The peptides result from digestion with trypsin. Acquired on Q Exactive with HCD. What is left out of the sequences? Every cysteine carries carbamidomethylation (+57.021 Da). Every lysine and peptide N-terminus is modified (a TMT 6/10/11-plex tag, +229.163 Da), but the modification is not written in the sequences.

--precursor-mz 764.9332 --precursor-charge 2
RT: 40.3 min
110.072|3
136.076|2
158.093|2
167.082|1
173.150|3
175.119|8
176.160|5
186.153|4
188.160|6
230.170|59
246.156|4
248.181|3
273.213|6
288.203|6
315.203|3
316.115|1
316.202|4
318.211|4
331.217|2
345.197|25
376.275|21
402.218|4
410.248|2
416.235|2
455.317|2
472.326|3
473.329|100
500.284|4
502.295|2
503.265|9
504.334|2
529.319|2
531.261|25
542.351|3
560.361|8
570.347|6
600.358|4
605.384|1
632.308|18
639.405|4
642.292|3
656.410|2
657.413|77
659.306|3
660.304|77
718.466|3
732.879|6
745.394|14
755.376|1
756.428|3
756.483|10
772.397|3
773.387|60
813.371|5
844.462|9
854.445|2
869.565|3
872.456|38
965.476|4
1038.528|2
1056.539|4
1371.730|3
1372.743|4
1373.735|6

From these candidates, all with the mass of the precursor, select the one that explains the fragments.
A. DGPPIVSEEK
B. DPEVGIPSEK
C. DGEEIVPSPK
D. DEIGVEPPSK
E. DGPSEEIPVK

Option: C; peptide: DGEEIVPSPK. How many b and y ions does each candidate match? 3 for A, 2 for B, 13 for C, 5 for D and 3 for E.

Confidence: 0.99
Peak assignments: 473.33 (y(2)+); 657.41 (y(4)+); 660.30 (b(4)+); 773.39 (b(5)+); 230.17 (intact tag); 872.46 (b(6)+); 531.26 (b(3)+); 345.20 (b(1)+); 376.28 (y(1)+); 632.31 (a(4)+); 745.39 (a(5)+); 756.48 (y(5)+); 844.46 (a(6)+); 503.27 (a(3)+); 560.36 (y(3)+); 1056.54 (b(8)+); 639.41 (y(4)-H2O+); 402.22 (b(2)+); 542.35 (y(3)-H2O+); 642.29 (b(4)-H2O+); 756.43 (prec-NH3++); 869.57 (y(6)+); 455.32 (y(2)-H2O+); 854.45 (b(6)-H2O+); 1038.53 (b(8)-H2O+); 316.12 (int. GEE); 755.38 (b(5)-H2O+)